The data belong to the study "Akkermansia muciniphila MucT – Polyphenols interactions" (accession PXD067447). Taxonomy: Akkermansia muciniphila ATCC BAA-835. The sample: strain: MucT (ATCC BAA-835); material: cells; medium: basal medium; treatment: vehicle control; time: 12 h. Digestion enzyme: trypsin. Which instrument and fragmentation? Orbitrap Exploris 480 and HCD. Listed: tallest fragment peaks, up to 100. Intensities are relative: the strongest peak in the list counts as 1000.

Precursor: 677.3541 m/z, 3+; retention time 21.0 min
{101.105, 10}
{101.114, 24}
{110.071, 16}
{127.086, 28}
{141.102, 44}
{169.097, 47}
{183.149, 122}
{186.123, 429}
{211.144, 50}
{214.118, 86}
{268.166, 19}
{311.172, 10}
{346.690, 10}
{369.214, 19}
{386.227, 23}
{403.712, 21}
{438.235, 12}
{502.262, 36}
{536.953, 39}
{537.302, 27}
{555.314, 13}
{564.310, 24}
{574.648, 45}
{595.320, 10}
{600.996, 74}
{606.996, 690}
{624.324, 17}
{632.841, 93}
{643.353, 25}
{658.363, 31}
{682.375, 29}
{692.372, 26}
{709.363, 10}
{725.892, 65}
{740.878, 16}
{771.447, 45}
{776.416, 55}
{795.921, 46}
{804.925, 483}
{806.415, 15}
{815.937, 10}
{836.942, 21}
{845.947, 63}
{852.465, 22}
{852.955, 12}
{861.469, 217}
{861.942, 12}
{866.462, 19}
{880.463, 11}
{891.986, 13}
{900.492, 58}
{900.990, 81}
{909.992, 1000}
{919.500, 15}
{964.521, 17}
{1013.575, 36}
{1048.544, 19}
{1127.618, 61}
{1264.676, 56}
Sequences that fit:
- AAQELDEFFKAHPDRKK (low)
Observed mass: 2029.040 Da
Fragment ions:
110.071 → H immonium
555.314 → y9-NH3 2+
815.937 → y13 2+
880.463 → y14 2+
Probably co-isolated: NVPLGTSVHNIEIRPGSGGK/3 at m/z 678.04, with b2 214.118, b3 311.172, y6 502.262, y7 658.363, y8 771.447, y9 900.492, y10 1013.575, y11 1127.618, y12 1264.676